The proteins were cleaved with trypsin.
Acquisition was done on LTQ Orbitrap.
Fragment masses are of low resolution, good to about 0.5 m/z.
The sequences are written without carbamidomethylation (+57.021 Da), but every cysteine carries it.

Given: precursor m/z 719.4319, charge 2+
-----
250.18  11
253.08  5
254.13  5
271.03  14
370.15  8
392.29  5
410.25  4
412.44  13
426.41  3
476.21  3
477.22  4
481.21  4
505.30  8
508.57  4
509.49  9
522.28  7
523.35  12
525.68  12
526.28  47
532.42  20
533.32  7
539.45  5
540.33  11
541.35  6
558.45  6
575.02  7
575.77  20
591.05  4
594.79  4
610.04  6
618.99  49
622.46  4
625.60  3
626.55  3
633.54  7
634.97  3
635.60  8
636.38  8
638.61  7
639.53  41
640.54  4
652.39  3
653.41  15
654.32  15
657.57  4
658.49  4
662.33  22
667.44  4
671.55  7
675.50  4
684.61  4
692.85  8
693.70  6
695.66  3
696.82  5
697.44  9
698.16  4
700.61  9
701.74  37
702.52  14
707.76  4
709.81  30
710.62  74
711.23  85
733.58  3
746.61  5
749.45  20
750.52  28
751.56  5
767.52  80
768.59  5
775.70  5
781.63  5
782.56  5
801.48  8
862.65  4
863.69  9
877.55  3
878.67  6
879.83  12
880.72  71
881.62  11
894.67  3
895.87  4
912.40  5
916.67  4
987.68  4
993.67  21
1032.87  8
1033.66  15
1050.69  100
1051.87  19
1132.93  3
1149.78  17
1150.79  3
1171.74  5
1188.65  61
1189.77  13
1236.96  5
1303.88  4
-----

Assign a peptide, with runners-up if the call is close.
NSSVGLIQLNR(+6)PK(+6)
How sure: 0.99
Lower-ranked matches: -

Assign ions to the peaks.
250.18,y2
271.03,b3-H2O
370.15,b4-H2O
412.44,y3
509.49,y4-NH3
526.28,y4
540.33,b6-H2O
558.45,b6
575.77,y10^2
618.99,y11^2
622.46,y5-NH3
639.53,y5
640.54,y5 13C
653.41,b7-H2O
654.32,b7-NH3
662.33,y12^2
671.55,b7
710.62,parent-H2O^2
750.52,y6-NH3
751.56,y6-NH3 13C
767.52,y6
768.59,y6 13C
880.72,y7
881.62,y7 13C
894.67,b9-H2O
912.40,b9
993.67,y8
1033.66,y9-NH3
1050.69,y9
1051.87,y9 13C
1149.78,y10
1150.79,y10 13C
1171.74,b11-NH3
1188.65,b11
1189.77,b11 13C

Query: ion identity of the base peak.
It is y9 at m/z 1050.69: the last 9 residues (GLIQLNRPK), charge 1+.

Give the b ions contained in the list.
b6, b7, b9 and b11.